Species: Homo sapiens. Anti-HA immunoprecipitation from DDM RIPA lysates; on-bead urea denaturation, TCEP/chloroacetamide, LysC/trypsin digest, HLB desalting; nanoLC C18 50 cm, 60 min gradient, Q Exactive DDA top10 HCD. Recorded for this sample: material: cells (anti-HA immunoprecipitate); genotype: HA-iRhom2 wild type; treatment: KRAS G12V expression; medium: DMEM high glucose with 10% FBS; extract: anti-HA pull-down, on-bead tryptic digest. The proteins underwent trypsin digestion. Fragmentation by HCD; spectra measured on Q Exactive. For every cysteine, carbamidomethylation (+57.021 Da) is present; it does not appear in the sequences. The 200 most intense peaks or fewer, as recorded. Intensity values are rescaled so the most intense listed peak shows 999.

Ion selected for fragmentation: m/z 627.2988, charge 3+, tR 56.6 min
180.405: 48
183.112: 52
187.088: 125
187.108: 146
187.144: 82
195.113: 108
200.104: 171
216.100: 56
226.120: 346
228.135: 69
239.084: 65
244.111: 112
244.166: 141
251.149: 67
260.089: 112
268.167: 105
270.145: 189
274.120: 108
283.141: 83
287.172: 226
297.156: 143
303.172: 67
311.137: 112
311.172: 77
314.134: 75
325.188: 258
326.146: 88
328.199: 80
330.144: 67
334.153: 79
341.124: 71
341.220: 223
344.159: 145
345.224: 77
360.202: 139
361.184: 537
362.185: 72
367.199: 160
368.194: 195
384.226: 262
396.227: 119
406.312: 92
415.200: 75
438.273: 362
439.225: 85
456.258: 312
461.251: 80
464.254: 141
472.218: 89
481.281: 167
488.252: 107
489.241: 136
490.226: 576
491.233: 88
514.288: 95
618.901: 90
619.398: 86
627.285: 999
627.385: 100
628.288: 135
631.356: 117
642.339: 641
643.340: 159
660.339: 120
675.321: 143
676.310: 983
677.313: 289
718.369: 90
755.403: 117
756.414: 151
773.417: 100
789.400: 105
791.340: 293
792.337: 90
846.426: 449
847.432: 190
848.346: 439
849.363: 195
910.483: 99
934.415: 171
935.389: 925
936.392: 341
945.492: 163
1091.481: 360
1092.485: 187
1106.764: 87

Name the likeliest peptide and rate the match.
KGAAQWFGVSGDWEGQ[Deamidated]R (good)

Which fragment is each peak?
361.184 is y3; 490.226 is y4; 676.310 is y5; 791.340 is y6; 848.346 is y7; 935.389 is y8; 1091.481 is y10; 328.199 is b4; 456.258 is b5; 642.339 is b6; 789.400 is b7; 846.426 is b8; 945.492 is b9; 344.159 is y3-17; 472.218 is y4-18; 330.144 is y5-17(2+); 311.172 is b4-17; 439.225 is b5-17; 415.200 is b8-17(2+); 464.254 is b9-18(2+); 187.108 is VS internal; 200.104 is AQ internal; 260.089 is SGD internal; 362.185 is y3 iso1; 491.233 is y4 iso1; 643.340 is b6 iso1; 677.313 is y5 iso1; 792.337 is y6 iso1; 847.432 is b8 iso1; 936.392 is y8 iso1; 1092.485 is y10 iso1

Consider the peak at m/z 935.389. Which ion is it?
The peak at m/z 935.389 belongs to y8, i.e. the last 8 residues (SGDWEGQR), charge 1+.

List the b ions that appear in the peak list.
b4, b5, b6, b7, b8 and b9.

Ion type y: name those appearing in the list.
y3, y4, y5, y6, y7, y8 and y10.

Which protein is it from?
Inactive rhomboid protein 2 (RHBDF2, Q6PJF5), residues 120 to 136.